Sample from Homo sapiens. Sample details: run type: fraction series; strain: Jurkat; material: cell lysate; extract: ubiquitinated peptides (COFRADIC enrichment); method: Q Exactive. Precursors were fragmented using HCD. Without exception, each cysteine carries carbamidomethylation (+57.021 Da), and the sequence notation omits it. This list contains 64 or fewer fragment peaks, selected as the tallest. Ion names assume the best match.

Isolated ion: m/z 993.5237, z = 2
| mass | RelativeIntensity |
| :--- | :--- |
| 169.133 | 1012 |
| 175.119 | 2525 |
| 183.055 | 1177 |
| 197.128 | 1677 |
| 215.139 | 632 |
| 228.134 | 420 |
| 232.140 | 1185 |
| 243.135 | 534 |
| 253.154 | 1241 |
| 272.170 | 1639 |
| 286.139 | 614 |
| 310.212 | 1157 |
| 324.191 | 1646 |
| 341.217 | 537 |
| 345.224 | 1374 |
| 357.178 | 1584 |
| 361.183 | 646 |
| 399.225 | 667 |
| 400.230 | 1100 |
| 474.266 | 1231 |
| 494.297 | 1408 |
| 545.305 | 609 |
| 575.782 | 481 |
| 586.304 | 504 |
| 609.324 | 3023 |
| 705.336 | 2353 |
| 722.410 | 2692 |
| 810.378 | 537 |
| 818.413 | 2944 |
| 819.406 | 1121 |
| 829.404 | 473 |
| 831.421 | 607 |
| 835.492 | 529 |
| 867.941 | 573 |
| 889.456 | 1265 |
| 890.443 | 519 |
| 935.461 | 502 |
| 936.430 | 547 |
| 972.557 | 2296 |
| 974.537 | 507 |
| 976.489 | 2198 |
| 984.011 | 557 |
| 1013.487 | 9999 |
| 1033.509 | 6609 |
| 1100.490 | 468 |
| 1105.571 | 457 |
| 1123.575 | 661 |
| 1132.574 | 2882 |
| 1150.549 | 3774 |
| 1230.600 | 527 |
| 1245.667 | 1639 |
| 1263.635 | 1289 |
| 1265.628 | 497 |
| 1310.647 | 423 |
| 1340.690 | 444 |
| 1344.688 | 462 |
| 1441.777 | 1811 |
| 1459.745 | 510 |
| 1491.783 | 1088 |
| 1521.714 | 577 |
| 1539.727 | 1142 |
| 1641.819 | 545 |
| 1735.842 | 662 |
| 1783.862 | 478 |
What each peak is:
| m/z | ion |
|---|---|
| 175.119 | y1 +R |
| 232.140 | y2 +G |
| 361.183 | y3 +E |
| 474.266 | y4 +L |
| 545.305 | y5 +A |
| 705.336 | y6 +C |
| 818.413 | y7 +L |
| 889.456 | y8 +A |
| 976.489 | y9 +S |
| 1033.509 | y10 +G |
| 1132.574 | y11 +V |
| 1245.667 | y12 +I |
| 1441.777 | y14 +PV |
| 310.212 | internal-PVI |
Ranked matches:
  KGEETPVIVGSALCALEGR (confidence 99%)
Chemical formula: C84H144N24O29S
Calculated monoisotopic mass: 1985.0252 Da
Precursor error: +3.9 ppm
Intensity explained: 34%
Backbone bonds with an ion: 13 of 18